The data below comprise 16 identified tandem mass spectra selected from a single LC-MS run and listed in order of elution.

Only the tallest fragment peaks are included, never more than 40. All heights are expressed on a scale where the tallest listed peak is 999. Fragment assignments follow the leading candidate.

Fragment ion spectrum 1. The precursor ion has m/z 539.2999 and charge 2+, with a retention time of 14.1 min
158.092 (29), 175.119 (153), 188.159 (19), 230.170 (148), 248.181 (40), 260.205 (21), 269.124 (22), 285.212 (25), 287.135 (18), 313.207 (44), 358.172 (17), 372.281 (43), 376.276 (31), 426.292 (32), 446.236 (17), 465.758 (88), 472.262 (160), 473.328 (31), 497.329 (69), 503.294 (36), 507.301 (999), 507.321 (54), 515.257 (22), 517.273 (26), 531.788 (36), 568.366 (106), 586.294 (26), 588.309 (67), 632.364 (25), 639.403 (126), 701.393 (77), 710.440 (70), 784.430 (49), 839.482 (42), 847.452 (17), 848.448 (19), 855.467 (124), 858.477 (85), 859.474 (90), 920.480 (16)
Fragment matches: 507.301 parent-CH4SO++ | 175.119 y1 | 230.170 whole tag | 639.403 b5-CH4SO | 568.366 b4-CH4SO | 701.393 y7 | 710.440 b6-CH4SO | 497.329 b3-CH4SO | 588.309 y6 | 839.482 b7-CH4SO | 426.292 b2-CH4SO | 158.092 y1-NH3 | 517.273 y5 | 632.364 b4 | 287.135 y2-NH3 | 358.172 y3-NH3 | 446.236 y4
Best candidate: (tmt)-M(ox)LAAAAER [90%]
Theoretical neutral mass: 1076.5851 Da
Error: +0.1 ppm
Bonds covered: 5 of 7
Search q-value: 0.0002
From protein: E3 ubiquitin-protein ligase AMFR (Amfr, A0A0G2K437)

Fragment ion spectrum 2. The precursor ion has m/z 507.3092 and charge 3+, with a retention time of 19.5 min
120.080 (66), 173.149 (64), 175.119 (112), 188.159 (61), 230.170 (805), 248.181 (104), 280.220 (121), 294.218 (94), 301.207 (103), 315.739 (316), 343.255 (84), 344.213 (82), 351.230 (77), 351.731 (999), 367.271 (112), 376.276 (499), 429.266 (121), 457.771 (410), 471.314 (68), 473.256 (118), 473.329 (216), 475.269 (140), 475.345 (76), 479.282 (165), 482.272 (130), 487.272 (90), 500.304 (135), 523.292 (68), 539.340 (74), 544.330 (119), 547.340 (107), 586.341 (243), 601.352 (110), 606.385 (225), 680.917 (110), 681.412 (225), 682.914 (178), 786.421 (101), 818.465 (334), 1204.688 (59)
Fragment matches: 351.731 b2++ | 230.170 whole tag | 376.276 y1 | 457.771 b4++ | 818.465 y5 | 606.385 y3 | 294.218 b1++ | 475.345 y2 | 523.292 b5++
Best candidate: (tmt)-K(tmt)DPDMVK(tmt) [99%]
Theoretical neutral mass: 1518.9048 Da
Error: +0.6 ppm
Bonds covered: 5 of 6
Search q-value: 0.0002
From protein: Alanine--tRNA ligase, cytoplasmic (Aars1, P50475)

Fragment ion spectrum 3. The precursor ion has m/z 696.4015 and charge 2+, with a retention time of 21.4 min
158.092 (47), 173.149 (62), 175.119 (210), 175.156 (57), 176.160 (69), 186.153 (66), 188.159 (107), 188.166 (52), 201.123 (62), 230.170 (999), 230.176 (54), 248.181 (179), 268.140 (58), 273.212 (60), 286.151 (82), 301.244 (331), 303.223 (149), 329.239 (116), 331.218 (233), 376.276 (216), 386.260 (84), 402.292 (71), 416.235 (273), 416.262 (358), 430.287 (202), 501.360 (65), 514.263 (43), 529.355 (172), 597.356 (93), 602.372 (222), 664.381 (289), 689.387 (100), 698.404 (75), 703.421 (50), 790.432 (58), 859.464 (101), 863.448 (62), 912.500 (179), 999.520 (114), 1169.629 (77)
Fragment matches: 230.170 whole tag | 331.218 b1 | 602.372 y3 | 376.276 y1 | 430.287 b2 | 529.355 b3 | 303.223 a1 | 689.387 b4 | 402.292 a2 | 501.360 a3 | 863.448 y5 | 790.432 b5 | 703.421 y4
Best candidate: (tmt)-TVVC(cam)TPEK(tmt) [99%]
Theoretical neutral mass: 1390.7896 Da
Error: -0.8 ppm
Bonds covered: 6 of 7
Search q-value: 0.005
From protein: Sestrin 1 (Sesn1, A0A8I6AEX8)

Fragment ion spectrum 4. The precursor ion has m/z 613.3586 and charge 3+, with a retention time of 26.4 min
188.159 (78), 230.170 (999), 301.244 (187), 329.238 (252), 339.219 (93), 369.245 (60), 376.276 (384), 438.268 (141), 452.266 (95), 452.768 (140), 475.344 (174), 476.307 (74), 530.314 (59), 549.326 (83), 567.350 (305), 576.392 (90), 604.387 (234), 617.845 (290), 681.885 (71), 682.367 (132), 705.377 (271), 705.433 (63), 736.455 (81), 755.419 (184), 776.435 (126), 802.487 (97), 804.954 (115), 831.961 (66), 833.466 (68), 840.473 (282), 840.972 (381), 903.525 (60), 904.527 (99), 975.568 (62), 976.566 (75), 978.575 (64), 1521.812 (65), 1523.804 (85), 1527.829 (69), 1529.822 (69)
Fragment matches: 230.170 whole tag | 376.276 y1 | 567.350 y6++ | 617.845 b7++ | 705.377 b4 | 329.238 b1 | 604.387 y3 | 301.244 a1 | 755.419 y9++ | 475.344 y2 | 682.367 b8++ | 776.435 y5 | 476.307 b2 | 681.885 y8++ | 530.314 internal DK(tmt)G
Best candidate: (tmt)-VFNDK(tmt)GDEVK(tmt) [99%]
Theoretical neutral mass: 1837.0554 Da
Error: -0.8 ppm
Bonds covered: 7 of 9
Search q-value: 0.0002

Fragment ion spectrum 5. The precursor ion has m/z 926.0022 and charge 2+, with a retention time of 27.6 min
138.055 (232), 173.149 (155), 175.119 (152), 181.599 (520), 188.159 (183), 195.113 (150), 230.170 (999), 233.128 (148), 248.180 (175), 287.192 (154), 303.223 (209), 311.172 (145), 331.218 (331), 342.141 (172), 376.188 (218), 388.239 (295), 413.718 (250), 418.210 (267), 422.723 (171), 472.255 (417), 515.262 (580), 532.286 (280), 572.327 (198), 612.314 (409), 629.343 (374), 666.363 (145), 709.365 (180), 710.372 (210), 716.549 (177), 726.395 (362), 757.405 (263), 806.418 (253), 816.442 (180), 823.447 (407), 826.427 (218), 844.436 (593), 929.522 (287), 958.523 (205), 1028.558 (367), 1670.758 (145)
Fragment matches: 230.170 whole tag | 844.436 b7 | 515.262 y4-NH3 | 612.314 y5-NH3 | 823.447 y7 | 629.343 b5 | 1028.558 b9 | 726.395 y6 | 331.218 b1 | 388.239 b2 | 532.286 y4 | 418.210 y3-NH3 | 757.405 b6 | 806.418 y7-NH3 | 826.427 b7-H2O | 303.223 a1 | 572.327 b4 | 816.442 a7 | 709.365 y6-NH3 | 175.119 y1 | 195.113 internal PP
Best candidate: (tmt)-TGPSGQSLAPPPPPYR [99%]
Theoretical neutral mass: 1849.9889 Da
Error: +0.5 ppm
Bonds covered: 10 of 15
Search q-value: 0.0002

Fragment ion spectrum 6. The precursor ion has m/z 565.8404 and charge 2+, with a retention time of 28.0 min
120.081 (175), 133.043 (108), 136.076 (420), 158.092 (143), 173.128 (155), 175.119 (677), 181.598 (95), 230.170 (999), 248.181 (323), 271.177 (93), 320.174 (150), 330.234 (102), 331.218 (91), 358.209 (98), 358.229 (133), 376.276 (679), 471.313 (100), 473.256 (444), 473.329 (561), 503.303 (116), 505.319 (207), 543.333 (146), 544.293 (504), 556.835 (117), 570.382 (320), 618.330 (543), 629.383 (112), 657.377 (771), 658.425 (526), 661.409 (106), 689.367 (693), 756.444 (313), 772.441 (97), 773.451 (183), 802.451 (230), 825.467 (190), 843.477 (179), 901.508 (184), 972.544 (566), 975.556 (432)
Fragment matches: 230.170 whole tag | 657.377 b4 | 175.119 y1 | 658.425 y6 | 544.293 b3 | 473.256 b2 | 756.444 b5 | 825.467 b6-H2O | 773.451 y7 | 843.477 b6 | 158.092 y1-NH3 | 358.229 b1 | 556.835 parent-H2O++ | 629.383 a4 | 330.234 a1 | 358.209 y3-NH3 | 271.177 y2-NH3
Best candidate: (tmt)-QDALVSLR [99%]
Theoretical neutral mass: 1129.6658 Da
Error: +0.4 ppm
Bonds covered: 7 of 7
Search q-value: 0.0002

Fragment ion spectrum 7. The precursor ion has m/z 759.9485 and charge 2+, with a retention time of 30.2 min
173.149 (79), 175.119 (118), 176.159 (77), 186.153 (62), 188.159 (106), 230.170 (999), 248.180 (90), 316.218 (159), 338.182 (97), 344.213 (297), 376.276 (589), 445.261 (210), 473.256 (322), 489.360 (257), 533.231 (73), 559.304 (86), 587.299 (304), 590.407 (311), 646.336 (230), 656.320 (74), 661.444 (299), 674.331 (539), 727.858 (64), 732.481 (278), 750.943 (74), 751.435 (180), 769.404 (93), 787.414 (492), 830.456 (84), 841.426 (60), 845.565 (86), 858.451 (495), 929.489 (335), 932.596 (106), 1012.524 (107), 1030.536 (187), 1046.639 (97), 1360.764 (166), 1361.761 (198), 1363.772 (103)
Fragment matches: 230.170 whole tag | 376.276 y1 | 674.331 b4 | 858.451 b6 | 787.414 b5 | 929.489 b7 | 473.256 b2 | 590.407 y3 | 587.299 b3 | 661.444 y4 | 344.213 b1 | 732.481 y5 | 489.360 y2 | 646.336 a4 | 445.261 a2 | 1030.536 b8 | 751.435 parent-NH3++ | 316.218 a1 | 1012.524 b8-H2O | 932.596 y7 | 1046.639 y8 | 769.404 b5-H2O | 559.304 a3 | 845.565 y6 | 830.456 a6 | 750.943 parent-H2O++ | 656.320 b4-H2O | 841.426 b6-NH3
Best candidate: (tmt)-NENSLAATLK(tmt) [99%]
Theoretical neutral mass: 1517.8819 Da
Error: +0.4 ppm
Bonds covered: 9 of 9
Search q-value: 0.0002

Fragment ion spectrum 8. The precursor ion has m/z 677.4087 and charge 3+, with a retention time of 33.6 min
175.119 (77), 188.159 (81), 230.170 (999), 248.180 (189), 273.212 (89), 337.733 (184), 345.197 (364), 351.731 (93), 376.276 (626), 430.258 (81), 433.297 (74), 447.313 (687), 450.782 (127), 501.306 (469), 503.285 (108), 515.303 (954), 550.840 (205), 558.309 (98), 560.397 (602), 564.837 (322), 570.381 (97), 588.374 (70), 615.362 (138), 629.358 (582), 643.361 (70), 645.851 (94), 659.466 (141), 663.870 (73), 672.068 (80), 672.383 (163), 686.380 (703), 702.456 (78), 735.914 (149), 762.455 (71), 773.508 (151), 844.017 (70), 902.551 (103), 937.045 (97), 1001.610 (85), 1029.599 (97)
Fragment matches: 230.170 whole tag | 515.303 b5++ | 686.380 b8++ | 447.313 y2 | 376.276 y1 | 560.397 y3 | 629.358 b7++ | 345.197 b1 | 564.837 b6++ | 773.508 y5 | 735.914 b9++ | 659.466 y4 | 450.782 b4++ | 902.551 y6 | 1029.599 b5 | 351.731 b2++ | 1001.610 a5 | 702.456 b2
Best candidate: (tmt)-DK(tmt)PTEVENVLAK(tmt) [99%]
Theoretical neutral mass: 2029.2028 Da
Error: +0.7 ppm
Bonds covered: 10 of 11
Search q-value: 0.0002
From protein: Isoform 4 of 6-phosphofructo-2-kinase/fructose-2,6-bisphosphatase 2 (Pfkfb2, Q9JJH5-4)

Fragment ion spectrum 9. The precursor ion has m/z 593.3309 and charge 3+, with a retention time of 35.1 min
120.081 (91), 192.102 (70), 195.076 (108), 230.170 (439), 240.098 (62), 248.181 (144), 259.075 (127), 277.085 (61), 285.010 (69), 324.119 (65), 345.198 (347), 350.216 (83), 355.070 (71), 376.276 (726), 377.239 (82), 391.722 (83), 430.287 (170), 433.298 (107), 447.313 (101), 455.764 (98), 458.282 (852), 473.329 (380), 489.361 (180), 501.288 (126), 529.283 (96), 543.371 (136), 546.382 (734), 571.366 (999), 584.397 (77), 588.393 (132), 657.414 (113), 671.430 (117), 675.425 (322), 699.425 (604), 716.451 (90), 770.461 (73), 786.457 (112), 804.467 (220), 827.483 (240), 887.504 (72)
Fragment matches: 571.366 b3 | 458.282 b2 | 546.382 y3 | 376.276 y1 | 699.425 b4 | 230.170 whole tag | 345.198 b1 | 675.425 y4 | 827.483 b5 | 804.467 y5 | 489.361 y2 | 430.287 a2 | 543.371 a3 | 259.075 internal M(ox)E-H2O | 671.430 a4 | 657.414 y4-H2O | 786.457 y5-H2O | 887.504 y6-CH4SO | 277.085 internal M(ox)E
Best candidate: (tmt)-DLLQQM(ox)EEGLK(tmt) [99%]
Theoretical neutral mass: 1776.9697 Da
Error: +0.6 ppm
Bonds covered: 10 of 10
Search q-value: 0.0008

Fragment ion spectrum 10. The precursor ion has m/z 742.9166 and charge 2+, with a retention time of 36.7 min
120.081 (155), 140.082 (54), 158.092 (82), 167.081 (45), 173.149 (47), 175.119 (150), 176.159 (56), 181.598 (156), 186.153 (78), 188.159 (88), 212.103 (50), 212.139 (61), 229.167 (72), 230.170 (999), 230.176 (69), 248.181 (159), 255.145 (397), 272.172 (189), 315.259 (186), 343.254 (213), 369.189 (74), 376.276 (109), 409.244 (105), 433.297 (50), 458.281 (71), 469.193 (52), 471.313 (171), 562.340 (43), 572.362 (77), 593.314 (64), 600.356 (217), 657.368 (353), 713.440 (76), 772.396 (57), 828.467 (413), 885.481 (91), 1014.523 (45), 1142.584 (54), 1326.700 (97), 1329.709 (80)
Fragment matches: 230.170 whole tag | 828.467 b5 | 255.145 y2-NH3 | 657.368 y6 | 600.356 b3 | 343.254 b1 | 272.172 y2 | 315.259 a1 | 471.313 b2 | 175.119 y1 | 885.481 y8 | 158.092 y1-NH3 | 572.362 a3 | 713.440 b4 | 369.189 y3-NH3 | 772.396 y7 | 1142.584 y10 | 212.103 internal NP | 1014.523 y9
Best candidate: (tmt)-LQELDLTGNPR [99%]
Theoretical neutral mass: 1483.8197 Da
Error: -0.7 ppm
Bonds covered: 7 of 10
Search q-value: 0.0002

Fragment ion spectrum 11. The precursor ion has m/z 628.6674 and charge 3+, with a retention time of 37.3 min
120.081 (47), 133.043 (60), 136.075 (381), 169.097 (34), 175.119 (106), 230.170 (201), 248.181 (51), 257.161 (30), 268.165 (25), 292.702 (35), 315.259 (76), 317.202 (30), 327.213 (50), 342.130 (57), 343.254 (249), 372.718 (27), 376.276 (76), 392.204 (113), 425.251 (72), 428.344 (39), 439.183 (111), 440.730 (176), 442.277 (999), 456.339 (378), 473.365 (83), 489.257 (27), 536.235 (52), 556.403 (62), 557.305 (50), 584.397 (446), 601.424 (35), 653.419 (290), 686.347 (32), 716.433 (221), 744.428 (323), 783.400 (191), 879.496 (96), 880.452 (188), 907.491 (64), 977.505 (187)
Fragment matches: 442.277 y4 | 584.397 b3 | 136.075 imm Y | 456.339 b2 | 744.428 b4 | 343.254 b1 | 716.433 a4 | 230.170 whole tag | 783.400 y7 | 880.452 y8 | 977.505 y9 | 440.730 y8++ | 392.204 y7++ | 439.183 internal PPED | 175.119 y1 | 879.496 a5 | 315.259 a1 | 425.251 y4-NH3 | 907.491 b5 | 556.403 a3 | 133.043 imm C(cam) | 342.130 internal PED | 536.235 internal PPPED | 327.213 y3-H2O | 557.305 y5 | 428.344 a2 | 169.097 internal PA | 686.347 y6 | 257.161 y2-NH3 | 489.257 y9++ | 268.165 internal PAV
Best candidate: (tmt)-LLQC(cam)YPPPEDPAVR [99%]
Theoretical neutral mass: 1882.9814 Da
Error: -0.6 ppm
Bonds covered: 11 of 13
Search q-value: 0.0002
From protein: AP-2 complex subunit alpha (Ap2a2, Q66HM2)

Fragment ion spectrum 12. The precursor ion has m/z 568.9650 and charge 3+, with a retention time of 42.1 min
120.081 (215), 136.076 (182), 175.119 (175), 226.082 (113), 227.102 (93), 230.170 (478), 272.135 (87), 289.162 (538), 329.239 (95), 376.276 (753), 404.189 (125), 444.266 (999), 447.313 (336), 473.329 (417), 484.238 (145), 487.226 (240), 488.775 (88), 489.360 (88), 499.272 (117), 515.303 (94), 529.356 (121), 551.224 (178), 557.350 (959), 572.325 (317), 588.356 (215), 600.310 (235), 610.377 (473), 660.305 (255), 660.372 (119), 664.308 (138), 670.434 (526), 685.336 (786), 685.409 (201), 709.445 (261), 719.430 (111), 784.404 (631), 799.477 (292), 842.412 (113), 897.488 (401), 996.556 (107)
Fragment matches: 444.266 b2 | 557.350 b3 | 289.162 y2 | 670.434 b4 | 230.170 whole tag | 799.477 b5 | 487.226 y4-CH4SO | 600.310 y5-CH4SO | 551.224 y4 | 175.119 y1 | 664.308 y5 | 404.189 y3 | 529.356 a3 | 842.412 y7-CH4SO | 329.239 b1 | 272.135 y2-NH3
Best candidate: (tmt)-VDILENQLM(ox)DNR [99%]
Theoretical neutral mass: 1703.8715 Da
Error: +1.0 ppm
Bonds covered: 10 of 11
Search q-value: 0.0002

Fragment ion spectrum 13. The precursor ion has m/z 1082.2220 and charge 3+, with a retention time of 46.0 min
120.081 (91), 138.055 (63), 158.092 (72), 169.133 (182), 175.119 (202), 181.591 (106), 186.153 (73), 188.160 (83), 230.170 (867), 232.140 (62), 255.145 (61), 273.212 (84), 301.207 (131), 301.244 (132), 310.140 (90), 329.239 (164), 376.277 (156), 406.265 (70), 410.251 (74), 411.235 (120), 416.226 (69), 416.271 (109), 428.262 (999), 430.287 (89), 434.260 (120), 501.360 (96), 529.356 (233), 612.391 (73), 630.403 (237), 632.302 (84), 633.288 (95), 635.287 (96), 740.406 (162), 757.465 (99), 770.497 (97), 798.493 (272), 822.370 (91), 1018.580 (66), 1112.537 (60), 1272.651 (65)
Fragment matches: 230.170 whole tag | 798.493 b6 | 630.403 b4 | 529.356 b3 | 175.119 y1 | 329.239 b1 | 740.406 y8 | 301.244 a1 | 770.497 a6 | 501.360 a3 | 120.081 imm F | 430.287 b2 | 612.391 b4-H2O | 158.092 y1-NH3 | 416.226 y4 | 1272.651 y14 | 255.145 y2-NH3
Best candidate: (tmt)-VTVTPAPETTENFQDLGSTSSLGPGISGPR [90%]
Theoretical neutral mass: 3243.6462 Da
Error: -0.6 ppm
Bonds covered: 9 of 29
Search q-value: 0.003
From protein: TBC1 domain family, member 10b (Predicted) (Tbc1d10b, A6I9M3)

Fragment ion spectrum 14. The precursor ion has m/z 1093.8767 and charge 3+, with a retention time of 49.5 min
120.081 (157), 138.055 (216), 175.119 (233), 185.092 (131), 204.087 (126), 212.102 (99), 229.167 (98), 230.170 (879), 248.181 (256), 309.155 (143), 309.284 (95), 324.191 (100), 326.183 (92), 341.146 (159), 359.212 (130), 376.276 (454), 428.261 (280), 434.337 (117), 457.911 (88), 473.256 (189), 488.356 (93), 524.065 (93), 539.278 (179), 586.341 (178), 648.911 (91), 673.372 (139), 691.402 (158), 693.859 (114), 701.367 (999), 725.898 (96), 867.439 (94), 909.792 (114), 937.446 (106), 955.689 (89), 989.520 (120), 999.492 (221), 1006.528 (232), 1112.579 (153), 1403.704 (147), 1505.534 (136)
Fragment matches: 701.367 b4 | 230.170 whole tag | 175.119 y1 | 1006.528 y9 | 999.492 b7 | 473.256 b2 | 586.341 b3 | 341.146 internal PDQ | 120.081 imm F | 1112.579 b8 | 309.155 internal PPN | 673.372 a4 | 359.212 b1 | 867.439 b6-H2O
Best candidate: (tmt)-ENLDPSNLMPPPNQTPSPDQPFALSTSR [90%]
Theoretical neutral mass: 3278.6080 Da
Error: +0.1 ppm
Bonds covered: 8 of 27
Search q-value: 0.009
From protein: Holocytochrome c-type synthase (Hccs, D3ZL85)

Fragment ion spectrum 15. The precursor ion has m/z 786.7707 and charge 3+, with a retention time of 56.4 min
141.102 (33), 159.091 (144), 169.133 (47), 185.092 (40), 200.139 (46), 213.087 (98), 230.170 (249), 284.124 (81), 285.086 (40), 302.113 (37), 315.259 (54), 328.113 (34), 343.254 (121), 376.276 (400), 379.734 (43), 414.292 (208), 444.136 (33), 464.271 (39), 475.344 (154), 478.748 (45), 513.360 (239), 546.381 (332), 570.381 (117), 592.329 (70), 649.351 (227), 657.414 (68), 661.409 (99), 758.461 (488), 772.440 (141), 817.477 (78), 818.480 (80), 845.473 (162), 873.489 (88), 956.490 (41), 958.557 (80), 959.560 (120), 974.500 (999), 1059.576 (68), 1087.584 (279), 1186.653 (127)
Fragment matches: 974.500 b8 | 758.461 y5 | 376.276 y1 | 546.381 y3 | 1087.584 b9 | 230.170 whole tag | 513.360 b3 | 414.292 b2 | 475.344 y2 | 159.091 imm W | 772.440 b6 | 1186.653 b10 | 343.254 b1 | 570.381 b4 | 661.409 y4 | 213.087 internal DP | 873.489 y6 | 284.124 internal PDA | 1059.576 y7 | 657.414 b5 | 315.259 a1 | 379.734 y5++ | 956.490 b8-H2O | 185.092 internal DP-CO | 302.113 internal WD | 328.113 internal DPD
Best candidate: (tmt)-IAVGSDSDLVIWDPDAVK(tmt) [99%]
Theoretical neutral mass: 2357.2884 Da
Error: +0.8 ppm
Bonds covered: 16 of 17
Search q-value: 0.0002
From protein: Dihydropyrimidinase-related protein 3 (Dpysl3, Q62952)

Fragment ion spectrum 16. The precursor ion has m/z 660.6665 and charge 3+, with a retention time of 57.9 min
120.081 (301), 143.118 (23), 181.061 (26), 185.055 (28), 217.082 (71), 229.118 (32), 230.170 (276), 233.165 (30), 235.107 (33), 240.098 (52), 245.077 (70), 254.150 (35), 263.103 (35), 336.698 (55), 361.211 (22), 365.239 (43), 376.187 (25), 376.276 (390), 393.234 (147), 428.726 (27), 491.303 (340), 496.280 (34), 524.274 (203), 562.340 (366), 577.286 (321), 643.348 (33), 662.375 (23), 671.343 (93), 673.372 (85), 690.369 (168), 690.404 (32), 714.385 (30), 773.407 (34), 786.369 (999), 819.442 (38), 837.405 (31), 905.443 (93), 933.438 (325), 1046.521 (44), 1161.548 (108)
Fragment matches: 786.369 b4 | 376.276 y1 | 562.340 y3 | 491.303 y2 | 933.438 b5 | 120.081 imm F | 230.170 whole tag | 524.274 b2 | 393.234 b1 | 1161.548 b7 | 671.343 b3 | 905.443 a5 | 673.372 y4-NH3 | 217.082 internal DE-CO | 245.077 internal DE | 336.698 y4-H2O++ | 1046.521 b6 | 365.239 a1 | 819.442 y5 | 263.103 internal FD | 496.280 a2 | 235.107 internal FD-CO | 643.348 a3 | 690.404 y4 | 229.118 internal LD | 376.187 internal DFL
Best candidate: (tmt)-YMFDFLDEQADK(tmt) [99%]
Theoretical neutral mass: 1978.9752 Da
Error: +1.2 ppm
Bonds covered: 11 of 11
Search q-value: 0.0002

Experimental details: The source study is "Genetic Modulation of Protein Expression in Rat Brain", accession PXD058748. Sample from Rattus norvegicus. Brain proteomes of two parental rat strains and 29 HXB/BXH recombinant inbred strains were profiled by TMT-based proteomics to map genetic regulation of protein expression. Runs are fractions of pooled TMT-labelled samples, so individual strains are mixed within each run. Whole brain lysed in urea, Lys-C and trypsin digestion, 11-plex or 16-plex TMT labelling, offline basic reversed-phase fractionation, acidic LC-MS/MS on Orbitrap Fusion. Recorded for this sample: material: whole brain. Protease: trypsin. Measured on Orbitrap Fusion (HCD).